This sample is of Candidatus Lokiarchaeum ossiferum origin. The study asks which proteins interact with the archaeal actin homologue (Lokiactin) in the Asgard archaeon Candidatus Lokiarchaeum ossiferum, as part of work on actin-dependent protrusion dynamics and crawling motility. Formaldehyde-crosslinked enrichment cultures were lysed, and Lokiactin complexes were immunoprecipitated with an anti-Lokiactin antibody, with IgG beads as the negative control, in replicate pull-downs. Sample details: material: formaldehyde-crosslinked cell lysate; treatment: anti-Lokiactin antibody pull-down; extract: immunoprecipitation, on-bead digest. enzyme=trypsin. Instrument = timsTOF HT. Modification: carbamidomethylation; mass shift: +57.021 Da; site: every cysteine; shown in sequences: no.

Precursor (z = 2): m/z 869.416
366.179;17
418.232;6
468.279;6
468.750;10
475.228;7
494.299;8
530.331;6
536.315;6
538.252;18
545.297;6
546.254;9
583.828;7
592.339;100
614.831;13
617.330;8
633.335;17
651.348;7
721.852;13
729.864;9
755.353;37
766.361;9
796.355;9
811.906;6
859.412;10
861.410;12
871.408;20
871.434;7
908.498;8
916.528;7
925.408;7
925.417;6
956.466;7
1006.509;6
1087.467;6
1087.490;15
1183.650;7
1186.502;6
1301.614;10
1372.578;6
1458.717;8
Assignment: DIHATIYQSYADANR, probability 99%
PTMs: none
Molecular formula: C75H112N22O26
Calculated mass: 1736.8118 Da
Bond coverage: 9 of 14
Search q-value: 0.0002
Marked peaks: 366.18: b3 | 475.23: y4 | 538.25: b5 | 546.25: y5 | 633.34: b6-H2O | 651.35: b6 | 755.35: y13++ | 796.36: y7 | 811.91: y14++ | 1087.49: y9 | 1301.61: y11